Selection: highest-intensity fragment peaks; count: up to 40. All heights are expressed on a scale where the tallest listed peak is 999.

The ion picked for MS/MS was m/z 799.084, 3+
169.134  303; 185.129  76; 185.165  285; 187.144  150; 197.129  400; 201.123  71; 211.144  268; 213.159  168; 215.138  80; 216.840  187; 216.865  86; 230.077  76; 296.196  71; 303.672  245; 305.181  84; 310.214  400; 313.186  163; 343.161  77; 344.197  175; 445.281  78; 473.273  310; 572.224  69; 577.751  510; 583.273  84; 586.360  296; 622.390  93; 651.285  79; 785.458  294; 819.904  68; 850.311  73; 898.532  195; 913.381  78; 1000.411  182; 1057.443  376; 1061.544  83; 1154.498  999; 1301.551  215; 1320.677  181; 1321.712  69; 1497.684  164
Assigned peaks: y3 +SAK (305.181) | y5 +YD (583.273) | y8 +NSE (913.381) | y9 +S (1000.411) | y10 +G (1057.443) | y11 +P (1154.498) | y11^2 (577.751) | y12 +F (1301.551) | y12^2 (651.285) | y14 +PV (1497.684) | b2 +IA (185.129) | b3 +Q (313.186) | b6 +PLV (622.390) | b7 +Y (785.458) | b8 +I (898.532) | y2-NH3 (201.123) | internal PV-CO (169.134) | internal LV-CO (185.165) | internal PV (197.129) | internal PL (211.144) | internal LV (213.159) | internal PLV (310.214) | internal PVF (344.197) | internal PLVY (473.273) | internal PLVYI (586.360)
Candidate sequences:
* IAQPLVYIPVFPGSNSEYDSAK (90%)
Mods: none
Molecular formula: C111H167N25O34
Calculated monoisotopic mass: 2394.2107 Da
Share of listed intensity explained: 80%
Bonds covered: 12 of 21
Organism: Streptococcus mutans
Neutral mass: 2394.230 Da
Stretches of unproven order: I1-A2, P4-V6, P9-V10, N15-E17, Y18-D19, S20-K22

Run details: Sample: Streptococcus mutans serotype C. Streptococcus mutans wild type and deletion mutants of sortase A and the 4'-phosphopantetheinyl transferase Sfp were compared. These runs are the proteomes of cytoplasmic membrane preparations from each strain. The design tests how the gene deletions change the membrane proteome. Experimental condition: material: cytoplasmic membrane; medium: Terleckyj defined medium; genotype: wild type. Proteins were proteolysed with trypsin. Analysis was carried out on Q Exactive HF.